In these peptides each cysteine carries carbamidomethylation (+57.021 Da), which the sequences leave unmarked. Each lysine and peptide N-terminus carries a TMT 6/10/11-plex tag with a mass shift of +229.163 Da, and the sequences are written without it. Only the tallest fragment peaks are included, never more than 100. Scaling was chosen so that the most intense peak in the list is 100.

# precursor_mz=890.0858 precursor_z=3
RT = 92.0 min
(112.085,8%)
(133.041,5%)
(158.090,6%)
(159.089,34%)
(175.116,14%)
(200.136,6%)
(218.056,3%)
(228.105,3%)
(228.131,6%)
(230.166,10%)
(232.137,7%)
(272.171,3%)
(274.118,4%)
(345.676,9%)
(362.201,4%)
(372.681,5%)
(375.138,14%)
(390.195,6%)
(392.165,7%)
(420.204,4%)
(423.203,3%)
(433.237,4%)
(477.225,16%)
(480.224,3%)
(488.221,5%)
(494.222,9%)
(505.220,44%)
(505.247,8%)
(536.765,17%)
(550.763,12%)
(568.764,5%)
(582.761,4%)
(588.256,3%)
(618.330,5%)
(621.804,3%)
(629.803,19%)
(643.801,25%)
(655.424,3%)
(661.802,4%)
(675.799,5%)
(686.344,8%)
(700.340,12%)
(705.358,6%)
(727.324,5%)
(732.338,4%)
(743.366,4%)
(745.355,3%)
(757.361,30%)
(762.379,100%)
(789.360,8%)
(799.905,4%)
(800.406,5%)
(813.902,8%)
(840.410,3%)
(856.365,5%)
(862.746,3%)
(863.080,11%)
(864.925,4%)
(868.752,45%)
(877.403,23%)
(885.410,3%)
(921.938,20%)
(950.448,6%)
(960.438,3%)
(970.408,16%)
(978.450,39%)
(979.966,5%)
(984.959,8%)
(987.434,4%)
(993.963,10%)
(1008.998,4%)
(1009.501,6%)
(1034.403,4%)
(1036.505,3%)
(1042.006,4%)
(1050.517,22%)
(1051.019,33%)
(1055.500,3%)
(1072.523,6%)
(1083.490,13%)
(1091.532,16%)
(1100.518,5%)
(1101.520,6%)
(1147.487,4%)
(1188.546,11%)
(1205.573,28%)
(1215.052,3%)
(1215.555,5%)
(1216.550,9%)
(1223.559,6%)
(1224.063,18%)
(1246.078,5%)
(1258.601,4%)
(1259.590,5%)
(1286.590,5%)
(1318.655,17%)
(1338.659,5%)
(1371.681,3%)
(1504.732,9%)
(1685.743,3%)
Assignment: CDM(ox)RENLWLNLTDGSILCGR
Confidence in the match: near certain
Alternatives: none found
Formula: C108[13C]4H183N32[15N]O36S3
Calculated monoisotopic mass: 2667.2770 Da
Error: -15.5 ppm
Cleavages seen: 16 of 19
Protein: Ubiquitin carboxyl-terminal hydrolase 5 (Usp5, P56399)
Taxon: Mus musculus
Residues the ladder does not order: R4-L7
Annotated peaks:
y7	762.38
p-CH4SO³⁺	868.75
b2	505.22
y9	978.45
imm W	159.09
y11	1205.57
y8	877.40
y16-H2O²⁺	921.94
y12	1318.66
y10	1091.53
a2	477.23
y3-NH3	375.14
y1	175.12
y11-NH3	1188.55
whole tag	230.17
y13	1504.73
y4	505.25
imm R-NH3	112.09
b10²⁺	789.36
y2	232.14
y3	392.17
y1-NH3	158.09
int(NL)	228.13
b1	390.20
y17²⁺ 13C	1009.50
b7-CH4SO 13C	1101.52
y6	705.36
int(NL-CO)	200.14
b7-CH4SO	1100.52
y5	618.33
b8²⁺	675.80
y4-NH3	488.22
imm C(cam)	133.04
y14-H2O²⁺	800.41
b8-CH4SO	1286.59
b7-NH3	1147.49
int(LC)	274.12
b6-NH3	1034.40
b9²⁺	732.34
b7²⁺	582.76
a1	362.20
b6-CH4SO	987.43
y17²⁺	1009.00
b3-CH4SO	588.26
int(CG)	218.06
y9-H2O	960.44
y7-NH3	745.36

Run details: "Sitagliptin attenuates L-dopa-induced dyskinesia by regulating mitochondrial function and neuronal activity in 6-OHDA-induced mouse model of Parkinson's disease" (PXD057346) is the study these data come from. The sample was prepared from Mus musculus. Striatal proteins digested on S-Trap with trypsin/LysC, TMT 11-plex labelled, pooled, high-pH reversed-phase fractionated into 24 fractions; nanoLC on C18 with Orbitrap Exploris 240 plus FAIMS Pro (CV -45/-60), HCD MS/MS. Digestion: trypsin. Setup: Orbitrap Exploris 240, HCD.